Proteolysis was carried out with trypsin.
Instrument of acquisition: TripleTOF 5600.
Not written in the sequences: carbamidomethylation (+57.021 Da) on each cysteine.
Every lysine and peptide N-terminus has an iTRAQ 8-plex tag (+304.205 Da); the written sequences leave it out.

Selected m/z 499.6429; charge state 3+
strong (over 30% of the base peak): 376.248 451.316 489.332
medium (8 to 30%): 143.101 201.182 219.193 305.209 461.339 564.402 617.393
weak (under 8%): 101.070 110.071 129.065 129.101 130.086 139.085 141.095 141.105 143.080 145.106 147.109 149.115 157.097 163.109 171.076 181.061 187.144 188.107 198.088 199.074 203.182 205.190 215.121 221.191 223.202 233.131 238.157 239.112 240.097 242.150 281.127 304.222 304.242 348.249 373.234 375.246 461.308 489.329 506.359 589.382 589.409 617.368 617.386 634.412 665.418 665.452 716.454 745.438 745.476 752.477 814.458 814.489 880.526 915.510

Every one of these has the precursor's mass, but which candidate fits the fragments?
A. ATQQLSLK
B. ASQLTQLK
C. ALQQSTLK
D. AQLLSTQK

Candidate C: ALQQSTLK. b and y ions that find a matching peak: 3 for A, 3 for B, 9 for C and 4 for D.

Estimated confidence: 0.99
Matched peaks: {"immonium Q": 101.070, "int(LQ)": 242.150, "cleaved tag": 305.209, "a1": 348.249, "b1": 376.248, "y1": 451.316, "a2": 461.339, "b2": 489.332, "y2": 564.402, "a3": 589.409, "b3": 617.393, "y3": 665.452, "b4": 745.438, "y4": 752.477, "b5-H2O": 814.458, "y5": 880.526, "b6-H2O": 915.510}